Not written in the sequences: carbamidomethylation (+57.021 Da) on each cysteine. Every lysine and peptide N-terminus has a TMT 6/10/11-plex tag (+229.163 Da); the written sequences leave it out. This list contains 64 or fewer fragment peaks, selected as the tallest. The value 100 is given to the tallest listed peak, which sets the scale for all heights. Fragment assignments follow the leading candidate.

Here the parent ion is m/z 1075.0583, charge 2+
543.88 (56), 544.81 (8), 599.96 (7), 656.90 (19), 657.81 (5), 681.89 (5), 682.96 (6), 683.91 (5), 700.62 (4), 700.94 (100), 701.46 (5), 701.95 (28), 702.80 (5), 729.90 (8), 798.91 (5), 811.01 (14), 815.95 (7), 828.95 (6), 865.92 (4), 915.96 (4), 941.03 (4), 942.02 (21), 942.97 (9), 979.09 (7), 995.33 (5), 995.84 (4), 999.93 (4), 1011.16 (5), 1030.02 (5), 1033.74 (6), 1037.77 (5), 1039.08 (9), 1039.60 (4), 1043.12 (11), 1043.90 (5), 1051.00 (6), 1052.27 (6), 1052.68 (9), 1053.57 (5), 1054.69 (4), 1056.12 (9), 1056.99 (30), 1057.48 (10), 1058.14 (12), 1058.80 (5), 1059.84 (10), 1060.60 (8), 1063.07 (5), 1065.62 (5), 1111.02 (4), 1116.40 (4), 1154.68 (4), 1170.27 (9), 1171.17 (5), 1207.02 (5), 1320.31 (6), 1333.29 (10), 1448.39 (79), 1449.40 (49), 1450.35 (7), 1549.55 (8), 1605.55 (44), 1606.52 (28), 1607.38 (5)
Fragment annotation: 599.96 -> y5; 700.94 -> y6 +T; 815.95 -> y7 +D; 979.09 -> y8 +Y; 1320.31 -> y11 +LEV; 1605.55 -> y13 +WV; 543.88 -> b4; 729.90 -> b5 +W; 828.95 -> b6 +V; 1170.27 -> b9 +LEV; 1333.29 -> b10 +Y; 1448.39 -> b11 +D; 1549.55 -> b12 +T; 682.96 -> y6-H2O; 811.01 -> b6-H2O; 544.81 -> b4 M+1; 1171.17 -> b9 M+1; 1449.40 -> b11 M+1; 1606.52 -> y13 M+1
Match: AAGDWVLEVYDTPSQLR
Assignment confidence: highly likely, 90%
Modifications: only the fixed ones | Elemental formula: C94[13C]4H150N23[15N]O30 | Monoisotopic mass: 2148.1054 Da | Error: -1.6 ppm | Explained intensity: 57% | Bonds covered: 7 of 16 | Neutral mass: 2148.102 Da | Order not fixed by the main ion series: A1-D4, L7-V9, P13-R17

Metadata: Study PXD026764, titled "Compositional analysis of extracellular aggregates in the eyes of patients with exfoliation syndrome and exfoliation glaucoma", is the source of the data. The sample analysed here came from Homo sapiens. Experimental condition: material: lens capsule; fraction: 21% acetonitrile elution step. The protease used was trypsin. Acquired on Orbitrap Fusion with CID. Low-resolution MS/MS; allow 0.5 m/z on fragment masses.